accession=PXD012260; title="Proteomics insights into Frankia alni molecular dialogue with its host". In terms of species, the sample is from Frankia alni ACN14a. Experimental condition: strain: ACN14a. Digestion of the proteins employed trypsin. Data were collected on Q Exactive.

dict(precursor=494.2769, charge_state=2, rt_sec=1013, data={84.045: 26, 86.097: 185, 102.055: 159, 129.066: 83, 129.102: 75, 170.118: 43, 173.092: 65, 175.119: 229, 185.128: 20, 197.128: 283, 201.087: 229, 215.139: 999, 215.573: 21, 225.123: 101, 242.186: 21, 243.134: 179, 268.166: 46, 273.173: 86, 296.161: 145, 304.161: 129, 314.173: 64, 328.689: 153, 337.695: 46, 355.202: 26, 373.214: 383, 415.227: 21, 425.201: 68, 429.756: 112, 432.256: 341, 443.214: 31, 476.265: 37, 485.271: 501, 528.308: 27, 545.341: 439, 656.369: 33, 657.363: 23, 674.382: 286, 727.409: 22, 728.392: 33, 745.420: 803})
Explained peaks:
84.045: imm(E-H2O)
86.097: imm(L/I)
102.055: a1
173.092: internal AE-CO
175.119: y1
185.128: internal IA
201.087: internal AE
215.139: a2
225.123: b2-H2O
242.186: internal IK
243.134: b2
273.173: y4^2+
296.161: b3-H2O
304.161: y2
314.173: b3
328.689: y5-H2O^2+
337.695: y5^2+
373.214: y6^2+
415.227: y3-NH3
425.201: b4-H2O
429.756: y7^2+
432.256: y3
443.214: b4
485.271: parent-H2O^2+
545.341: y4
656.369: y5-H2O
674.382: y5
727.409: y6-H2O
728.392: y6-NH3
745.420: y6
Best match: EIAEIKER
Match confidence: 0.99
Formula: C42H74N12O15; Share of listed intensity explained: 90%; Bond coverage: 7 of 7; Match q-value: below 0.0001; Protein's organism: Frankia alni; Precursor neutral mass: 986.539 Da; Stretches of unproven order: none